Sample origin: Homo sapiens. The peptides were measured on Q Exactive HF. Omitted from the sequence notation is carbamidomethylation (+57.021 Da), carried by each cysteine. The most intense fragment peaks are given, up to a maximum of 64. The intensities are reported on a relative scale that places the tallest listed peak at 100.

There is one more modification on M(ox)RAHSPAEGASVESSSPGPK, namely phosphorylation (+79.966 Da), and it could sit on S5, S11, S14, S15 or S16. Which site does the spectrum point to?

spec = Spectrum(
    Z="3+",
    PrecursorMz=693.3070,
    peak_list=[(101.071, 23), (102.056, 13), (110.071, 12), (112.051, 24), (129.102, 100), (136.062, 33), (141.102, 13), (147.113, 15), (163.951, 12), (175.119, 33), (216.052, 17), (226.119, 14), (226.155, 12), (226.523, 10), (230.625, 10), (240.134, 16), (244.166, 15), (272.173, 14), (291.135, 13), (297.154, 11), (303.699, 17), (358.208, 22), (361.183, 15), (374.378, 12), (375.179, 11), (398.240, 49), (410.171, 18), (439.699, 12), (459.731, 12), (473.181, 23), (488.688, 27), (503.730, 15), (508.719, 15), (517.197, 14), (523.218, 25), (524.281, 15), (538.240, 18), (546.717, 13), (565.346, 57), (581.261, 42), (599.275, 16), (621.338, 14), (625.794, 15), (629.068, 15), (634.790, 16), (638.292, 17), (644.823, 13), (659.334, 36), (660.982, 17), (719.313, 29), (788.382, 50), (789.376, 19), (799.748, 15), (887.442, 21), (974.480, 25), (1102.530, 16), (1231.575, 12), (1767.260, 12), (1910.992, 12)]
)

The site is S5: M(ox)RAHS(ph)PAEGASVESSSPGPK. The signal assigned to b8++ at 488.688, y10 at 974.480 and y12 at 1102.530 is compatible with S5 and not with S11. S5 accounts for b8++ at 488.688, y7 at 659.334 and y8 at 788.382, which S14 cannot do. For b8++ at 488.688, y7 at 659.334 and y8 at 788.382, S5 gives a match and placement on S15 gives none.

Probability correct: 0.99
Annotation: 147.113 [y1] | 244.166 [y2] | 398.240 [y4] | 659.334 [y7] | 788.382 [y8] | 887.442 [y9] | 974.480 [y10] | 1102.530 [y12] | 1231.575 [y13] | 375.179 [b3] | 488.688 [b8++] | 517.197 [b9++] | 129.102 [y1-H2O] | 226.155 [y2-H2O] | 581.261 [b5-H3PO4] | 291.135 [b5-H3PO4++] | 439.699 [b8-H3PO4++] | 503.730 [b10-H3PO4++] | 102.056 [imm(E)] | 110.071 [imm(H)] | 789.376 [y8 iso1]